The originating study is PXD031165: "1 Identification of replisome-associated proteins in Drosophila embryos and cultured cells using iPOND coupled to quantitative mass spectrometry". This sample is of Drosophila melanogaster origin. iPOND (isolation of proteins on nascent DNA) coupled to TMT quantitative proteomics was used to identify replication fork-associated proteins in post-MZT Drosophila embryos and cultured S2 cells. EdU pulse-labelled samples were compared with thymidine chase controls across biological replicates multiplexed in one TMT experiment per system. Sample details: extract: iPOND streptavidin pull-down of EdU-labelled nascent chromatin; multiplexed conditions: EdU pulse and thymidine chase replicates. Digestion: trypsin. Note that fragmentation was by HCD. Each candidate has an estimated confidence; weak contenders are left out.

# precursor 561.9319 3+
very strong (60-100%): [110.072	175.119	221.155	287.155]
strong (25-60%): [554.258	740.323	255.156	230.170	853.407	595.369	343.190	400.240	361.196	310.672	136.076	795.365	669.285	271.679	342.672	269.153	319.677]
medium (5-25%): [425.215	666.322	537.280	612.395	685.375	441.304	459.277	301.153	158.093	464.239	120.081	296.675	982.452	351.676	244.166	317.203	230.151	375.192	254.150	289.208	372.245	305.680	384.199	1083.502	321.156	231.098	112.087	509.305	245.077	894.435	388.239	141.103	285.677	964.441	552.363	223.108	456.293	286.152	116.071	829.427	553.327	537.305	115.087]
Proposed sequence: [TMT6plex]-SM[Oxidation]HTQ[Deamidated]LADESYR
Estimated confidence: 0.98
Lower-ranked matches: none
Modifications: a TMT 6/10/11-plex tag on the N-terminus, oxidation on M2 and deamidation on Q5
Precursor error: -2.0 ppm
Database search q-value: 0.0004
Protein match: GM14617p (Mccc1, Q9V9T5)
Position in protein: 64-75
Observed mass: 1682.774 Da
Order not shown by the fragments: S10-Y11
Fragment matches: y1 175.119 | y3 425.215 | y4 554.258 | y5 669.285 | y6 740.323 | y7 853.407 | y8 982.452 | y9 1083.502 | b1 317.203 | b2 464.239 | b3++ 301.153 | b4++ 351.676 | y1-NH3 158.093 | y2-NH3 321.156 | y8-H2O 964.441 | b2-CH4SO 400.240 | b4-H2O++ 342.672 | a1 289.208 | imm H 110.072 | imm R-NH3 112.087 | imm Y 136.076 | intact tag 230.170